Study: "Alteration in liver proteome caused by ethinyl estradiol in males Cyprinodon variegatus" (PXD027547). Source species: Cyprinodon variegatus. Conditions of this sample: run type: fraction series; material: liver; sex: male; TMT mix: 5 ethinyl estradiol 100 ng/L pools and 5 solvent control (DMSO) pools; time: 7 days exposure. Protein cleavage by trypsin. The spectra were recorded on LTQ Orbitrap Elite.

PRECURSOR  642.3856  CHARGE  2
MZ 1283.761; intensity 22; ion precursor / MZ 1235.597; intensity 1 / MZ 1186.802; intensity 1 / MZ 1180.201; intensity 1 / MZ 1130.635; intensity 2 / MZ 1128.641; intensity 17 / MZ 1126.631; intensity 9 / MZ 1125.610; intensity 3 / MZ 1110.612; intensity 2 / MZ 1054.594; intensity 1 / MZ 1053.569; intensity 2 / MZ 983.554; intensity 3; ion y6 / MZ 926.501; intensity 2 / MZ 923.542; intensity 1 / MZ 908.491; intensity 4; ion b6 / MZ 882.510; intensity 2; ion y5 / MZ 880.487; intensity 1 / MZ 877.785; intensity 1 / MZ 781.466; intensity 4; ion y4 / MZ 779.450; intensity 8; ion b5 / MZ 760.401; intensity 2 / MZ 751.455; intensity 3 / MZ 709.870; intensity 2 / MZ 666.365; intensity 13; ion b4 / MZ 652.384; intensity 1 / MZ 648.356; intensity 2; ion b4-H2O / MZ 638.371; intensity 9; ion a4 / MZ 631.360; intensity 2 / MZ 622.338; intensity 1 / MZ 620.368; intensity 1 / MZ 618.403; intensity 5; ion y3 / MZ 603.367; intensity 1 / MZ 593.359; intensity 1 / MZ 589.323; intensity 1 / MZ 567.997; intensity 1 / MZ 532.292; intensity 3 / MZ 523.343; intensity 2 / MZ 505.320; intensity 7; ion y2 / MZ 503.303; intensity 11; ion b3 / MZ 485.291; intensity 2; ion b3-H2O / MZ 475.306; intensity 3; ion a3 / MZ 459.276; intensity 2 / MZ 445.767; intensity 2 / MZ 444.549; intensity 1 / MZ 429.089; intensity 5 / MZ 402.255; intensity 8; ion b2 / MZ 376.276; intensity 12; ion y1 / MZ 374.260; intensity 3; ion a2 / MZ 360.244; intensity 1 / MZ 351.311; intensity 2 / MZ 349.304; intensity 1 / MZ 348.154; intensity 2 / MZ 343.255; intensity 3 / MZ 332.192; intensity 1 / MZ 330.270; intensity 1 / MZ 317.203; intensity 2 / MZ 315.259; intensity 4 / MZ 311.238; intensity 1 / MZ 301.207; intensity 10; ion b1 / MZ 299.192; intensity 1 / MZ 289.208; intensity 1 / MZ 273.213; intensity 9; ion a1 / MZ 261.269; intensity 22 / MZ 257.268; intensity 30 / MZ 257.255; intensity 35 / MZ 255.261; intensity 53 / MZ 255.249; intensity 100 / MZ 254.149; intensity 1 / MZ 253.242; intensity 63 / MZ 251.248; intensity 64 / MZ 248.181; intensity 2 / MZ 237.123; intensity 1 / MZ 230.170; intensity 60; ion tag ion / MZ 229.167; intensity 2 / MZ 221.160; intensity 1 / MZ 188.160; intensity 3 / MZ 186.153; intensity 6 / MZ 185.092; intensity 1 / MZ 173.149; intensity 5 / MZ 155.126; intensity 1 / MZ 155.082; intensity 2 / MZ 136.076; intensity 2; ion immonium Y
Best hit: [+229.1629]-ATTYIEK[+229.1629]
Match confidence: 0.99
Runners-up: none in contention
Chemical formula: C53[13C]8H100N10[15N]2O17
Explained intensity: 29%
Backbone bonds with an ion: 6 of 6
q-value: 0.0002
Precursor neutral mass: 1282.757 Da
Stretches of unproven order: none
Looks chimeric with: [+229.1629]-SASGVEFK[+229.1629] (2+), giving y2 523.343, b4 532.292, b5 631.360, y3 652.384, y4 751.455, b6 760.401